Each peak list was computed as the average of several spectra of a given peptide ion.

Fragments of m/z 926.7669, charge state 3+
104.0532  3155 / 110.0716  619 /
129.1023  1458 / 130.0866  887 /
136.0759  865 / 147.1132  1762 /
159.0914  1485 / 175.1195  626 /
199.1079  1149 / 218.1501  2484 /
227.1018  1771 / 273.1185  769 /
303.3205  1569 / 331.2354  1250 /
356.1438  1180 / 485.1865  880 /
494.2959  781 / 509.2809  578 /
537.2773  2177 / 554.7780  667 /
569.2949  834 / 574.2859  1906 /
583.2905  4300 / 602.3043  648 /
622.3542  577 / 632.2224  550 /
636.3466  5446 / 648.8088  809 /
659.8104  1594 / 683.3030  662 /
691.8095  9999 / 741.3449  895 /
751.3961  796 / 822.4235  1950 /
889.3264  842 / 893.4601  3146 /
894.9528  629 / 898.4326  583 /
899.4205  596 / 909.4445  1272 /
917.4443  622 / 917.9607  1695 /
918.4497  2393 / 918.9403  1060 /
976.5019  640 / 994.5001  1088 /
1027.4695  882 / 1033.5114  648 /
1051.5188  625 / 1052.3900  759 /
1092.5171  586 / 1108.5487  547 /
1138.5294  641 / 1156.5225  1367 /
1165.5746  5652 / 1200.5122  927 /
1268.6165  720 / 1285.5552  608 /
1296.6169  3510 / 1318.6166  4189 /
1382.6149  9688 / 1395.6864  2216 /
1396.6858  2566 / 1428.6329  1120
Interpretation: NATHLVWATGGGM(ox)VPEEEM(ox)NQYLAK, fair, 65%; else NATHLVWATGGGMVP(ox)EEEM(ox)NQYLAK, speculative, 35%
The doubt is over which residue is modified.
Peak identities, assuming the first:
- b12, 1165.5746
- b6, 636.3466
- b12^2, 583.2905
- imm. M, 104.0532
- b8, 893.4601
- y2, 218.1501
- b5, 537.2773
- b7, 822.4235
- b12-H2O^2, 574.2859
- y1, 147.1132
- imm. W, 159.0914
- y1-H2O, 129.1023
- y3, 331.2354
- int(PEE), 356.1438
- b9, 994.5001
- y1-NH3, 130.0866
- int(PEEE), 485.1865
- imm. Y, 136.0759
- y4, 494.2959
- int(TGGG), 273.1185
- b11^2, 554.7780
- b10-H2O, 1033.5114
- b9-H2O, 976.5019
- b10, 1051.5188
- imm. H, 110.0716
- a5, 509.2809
- y5, 622.3542
- int(PEEEM(ox)), 632.2224
- b11, 1108.5487

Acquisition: The sample is from Escherichia coli. Fragmentation was done with HCD.